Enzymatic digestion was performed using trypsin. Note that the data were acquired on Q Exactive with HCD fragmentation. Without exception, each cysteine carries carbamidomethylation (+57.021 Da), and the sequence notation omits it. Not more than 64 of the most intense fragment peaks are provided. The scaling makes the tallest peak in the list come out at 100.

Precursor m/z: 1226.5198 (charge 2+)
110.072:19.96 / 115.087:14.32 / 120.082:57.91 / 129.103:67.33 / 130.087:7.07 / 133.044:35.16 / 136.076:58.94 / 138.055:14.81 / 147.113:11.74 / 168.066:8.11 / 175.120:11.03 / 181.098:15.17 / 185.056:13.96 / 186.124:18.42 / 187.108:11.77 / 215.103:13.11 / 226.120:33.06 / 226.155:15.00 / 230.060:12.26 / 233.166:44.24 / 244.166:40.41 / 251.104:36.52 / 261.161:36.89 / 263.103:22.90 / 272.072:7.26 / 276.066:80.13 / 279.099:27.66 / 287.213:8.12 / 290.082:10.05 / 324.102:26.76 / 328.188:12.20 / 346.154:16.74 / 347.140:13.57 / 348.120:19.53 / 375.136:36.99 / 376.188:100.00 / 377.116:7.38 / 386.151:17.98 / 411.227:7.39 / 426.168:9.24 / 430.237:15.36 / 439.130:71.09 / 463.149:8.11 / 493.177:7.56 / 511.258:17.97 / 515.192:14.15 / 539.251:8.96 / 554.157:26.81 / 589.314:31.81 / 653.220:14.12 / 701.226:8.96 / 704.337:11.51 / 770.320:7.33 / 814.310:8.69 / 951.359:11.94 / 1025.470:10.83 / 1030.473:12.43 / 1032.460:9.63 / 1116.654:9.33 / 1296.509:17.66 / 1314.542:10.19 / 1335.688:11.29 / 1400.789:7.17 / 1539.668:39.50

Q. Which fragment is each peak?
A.
147.113	y1 +K
244.166	y2 +P
589.314	y5 +CGK
704.337	y6 +D
1025.470	y9 +SSF
1314.542	y11 +CE
1539.668	y13 +PQ
261.161	b2 +LF
376.188	b3 +D
539.251	b4 +Y
814.310	b6 +CD
129.103	y1-18
130.087	y1-17
226.155	y2-18
233.166	a2
511.258	a4
346.154	int. CGK
375.136	int. CDV
377.116	int. CES
386.151	int. PQC
426.168	int. FDY
439.130	int. DYC
515.192	int. PQCE
554.157	int. DYCD
120.082	Imm-F
133.044	Imm-C(cam)
136.076	Imm-Y

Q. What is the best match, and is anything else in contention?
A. LFDYCDVPQCESSFDCGKPK - confident, 99%

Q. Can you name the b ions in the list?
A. b2, b3, b4 and b6.

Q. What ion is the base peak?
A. Ion: b3. m/z: 376.188. Corresponds to the first 3 residues (LFD), charge 1+.